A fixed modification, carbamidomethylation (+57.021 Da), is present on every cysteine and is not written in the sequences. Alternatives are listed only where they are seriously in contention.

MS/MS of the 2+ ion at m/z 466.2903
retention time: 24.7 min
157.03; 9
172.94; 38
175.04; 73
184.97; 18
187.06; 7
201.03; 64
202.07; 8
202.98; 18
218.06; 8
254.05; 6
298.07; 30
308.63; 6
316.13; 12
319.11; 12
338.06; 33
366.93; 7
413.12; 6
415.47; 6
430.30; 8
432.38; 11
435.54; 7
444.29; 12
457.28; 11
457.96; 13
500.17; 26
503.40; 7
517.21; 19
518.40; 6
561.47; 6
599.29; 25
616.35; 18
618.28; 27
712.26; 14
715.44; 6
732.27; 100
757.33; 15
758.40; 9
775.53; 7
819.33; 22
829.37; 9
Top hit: TTIVSVRR
Probability correct: 0.99
Molecular formula: C39H74N14O12 | Monoisotopic mass: 930.5611 Da | Precursor mass error: +5.3 ppm | From protein: ATP-dependent protease subunit HslV (hslV, P0A7C0) | Residues: 2-9 | Species: Escherichia coli | Neutral mass: 930.566 Da | Stretches of unproven order: V6-R7
Identified fragments: 157.03 = y1-H2O, 175.04 = y1 or a2, 184.97 = b2-H2O, 202.98 = b2, 298.07 = b3-H2O, 308.63 = y5++, 316.13 = b3, 413.12 = y3-NH3, 430.30 = y3, 457.28 = parent-H2O++, 500.17 = y4-NH3, 517.21 = y4, 518.40 = y4 13C, 599.29 = y5-NH3, 616.35 = y5, 757.33 = b7, 758.40 = b7 13C

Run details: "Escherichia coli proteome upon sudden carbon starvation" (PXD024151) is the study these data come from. Sample origin: Escherichia coli. Recorded for this sample: material: cells. Proteins were digested with trypsin. Tandem mass spectra were obtained on LTQ Orbitrap Elite by means of CID fragmentation. Low-resolution MS/MS; allow 0.5 m/z on fragment masses.